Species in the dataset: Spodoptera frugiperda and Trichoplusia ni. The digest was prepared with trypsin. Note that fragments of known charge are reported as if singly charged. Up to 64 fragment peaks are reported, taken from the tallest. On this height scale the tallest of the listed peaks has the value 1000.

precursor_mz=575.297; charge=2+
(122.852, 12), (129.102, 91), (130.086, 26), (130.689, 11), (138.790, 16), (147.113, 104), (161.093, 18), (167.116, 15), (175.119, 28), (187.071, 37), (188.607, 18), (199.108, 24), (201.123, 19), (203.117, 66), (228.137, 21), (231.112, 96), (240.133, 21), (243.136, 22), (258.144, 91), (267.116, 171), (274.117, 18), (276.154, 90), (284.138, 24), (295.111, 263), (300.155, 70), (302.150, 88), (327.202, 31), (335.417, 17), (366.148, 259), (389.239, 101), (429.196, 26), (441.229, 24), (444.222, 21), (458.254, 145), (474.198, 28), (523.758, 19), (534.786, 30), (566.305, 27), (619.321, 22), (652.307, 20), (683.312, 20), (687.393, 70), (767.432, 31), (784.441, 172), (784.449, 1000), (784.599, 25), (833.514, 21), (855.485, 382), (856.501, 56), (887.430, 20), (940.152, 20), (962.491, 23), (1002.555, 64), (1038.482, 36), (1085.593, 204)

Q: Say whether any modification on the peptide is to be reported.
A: Yes. Present: oxidation on M1.

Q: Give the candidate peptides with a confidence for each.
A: M[Oxidation]FAPTKPWR
Match confidence: 99%
Next best: none close

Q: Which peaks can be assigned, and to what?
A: 175.119 y(1), 199.108 int(PT), 231.112 b(2)-CH4SO, 267.116 a(2), 284.138 int(PW), 295.111 b(2), 302.150 b(3)-CH4SO, 327.202 int(PTK), 366.148 b(3), 441.229 y(3)-NH3, 458.254 y(3), 687.393 y(5), 784.449 y(6), 855.485 y(7), 1002.555 y(8)

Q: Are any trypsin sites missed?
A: Missed sites: 0.

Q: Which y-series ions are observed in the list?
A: y1, y3, y5, y6, y7 and y8.

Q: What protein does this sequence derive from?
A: LOW QUALITY PROTEIN: 60S ribosomal protein L4 (LOC118281114, A0A9R0F2P5, Spodoptera frugiperda), residues 105 to 113; the same sequence is also encoded elsewhere (other genes: 2).